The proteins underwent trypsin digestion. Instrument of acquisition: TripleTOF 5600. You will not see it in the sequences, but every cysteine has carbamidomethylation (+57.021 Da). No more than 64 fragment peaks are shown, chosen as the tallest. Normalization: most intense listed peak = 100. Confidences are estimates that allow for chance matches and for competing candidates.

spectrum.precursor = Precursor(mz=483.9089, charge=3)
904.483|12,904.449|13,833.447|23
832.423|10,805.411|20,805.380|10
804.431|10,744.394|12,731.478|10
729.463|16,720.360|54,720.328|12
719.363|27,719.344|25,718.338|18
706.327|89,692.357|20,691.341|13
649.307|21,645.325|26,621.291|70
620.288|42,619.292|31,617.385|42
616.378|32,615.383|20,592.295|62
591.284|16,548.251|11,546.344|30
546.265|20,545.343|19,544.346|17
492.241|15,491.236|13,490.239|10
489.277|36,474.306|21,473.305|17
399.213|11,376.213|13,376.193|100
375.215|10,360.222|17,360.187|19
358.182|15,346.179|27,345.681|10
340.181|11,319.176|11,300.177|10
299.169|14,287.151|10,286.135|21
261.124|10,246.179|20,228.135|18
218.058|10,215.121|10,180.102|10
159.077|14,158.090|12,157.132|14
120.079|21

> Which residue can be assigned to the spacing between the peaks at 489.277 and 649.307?
Spacing 160.030 -> cysteine (C) with carbamidomethylation, residue mass 160.031.

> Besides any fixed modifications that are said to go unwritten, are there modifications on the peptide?
Yes, the peptide carries oxidation on M5.

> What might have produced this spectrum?
DAVLM(+15.99)VVGCLGSGR - 99%

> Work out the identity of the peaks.
| m/z | ion |
|---|---|
| 158.090 | y1-NH3 |
| 159.077 | a2 |
| 215.121 | y2-NH3 |
| 286.135 | b3 |
| 319.176 | y3 |
| 346.179 | internal-M(+15.99)VV |
| 358.182 | y4-H2O |
| 376.193 | y4 |
| 399.213 | b4 |
| 489.277 | y5 |
| 546.265 | b5 |
| 645.325 | b6 |
| 649.307 | y6 |
| 706.327 | y7 |
| 744.394 | b7 |
| 805.411 | y8 |
| 904.483 | y9 |

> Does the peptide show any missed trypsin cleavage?
Count: 0.

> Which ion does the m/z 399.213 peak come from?
m/z 399.213 is assigned as b4, that is, the first 4 residues (DAVL), charge 1+.